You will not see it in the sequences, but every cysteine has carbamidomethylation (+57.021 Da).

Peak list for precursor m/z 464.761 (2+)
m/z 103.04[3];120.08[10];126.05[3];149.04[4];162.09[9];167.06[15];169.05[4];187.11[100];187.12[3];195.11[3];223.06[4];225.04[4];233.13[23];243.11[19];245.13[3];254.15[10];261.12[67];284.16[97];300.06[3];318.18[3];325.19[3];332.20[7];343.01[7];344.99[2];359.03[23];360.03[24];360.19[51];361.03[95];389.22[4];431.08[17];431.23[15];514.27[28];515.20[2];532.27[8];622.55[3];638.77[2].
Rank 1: [Acetyl]-FAVATLPPA
Reliability: 90%
Modifications: acetylation on the N-terminus | Elemental formula: C45H69N9O12 | Cleavages seen: 6 of 8 | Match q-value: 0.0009 | Precursor neutral mass: 927.507 Da | Stretches of unproven order: F1-A2, P8-A9
Annotation:
- 187.11: y(2)
- 284.16: y(3)
- 261.12: b(2)
- 360.19: b(3)
- 514.27: b(5)-H2O
- 233.13: a(2)
- 243.11: b(2)-H2O
- 431.23: b(4)
- 120.08: imm. F
- 162.09: a(1)
- 532.27: b(5)
- 332.20: a(3)
- 195.11: int(PP)

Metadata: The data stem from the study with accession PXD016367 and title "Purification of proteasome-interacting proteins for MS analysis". The sample was obtained from Homo sapiens. The sample: strain: HCT116; material: cells; genotype: PSMD6-EGFP-3xFLAG knock-in (homozygous); treatment: formaldehyde cross-linking 0.2%; extract: anti-FLAG pull-down, FLAG peptide elution. The protease used was trypsin. How were the spectra acquired? On Q Exactive, using HCD.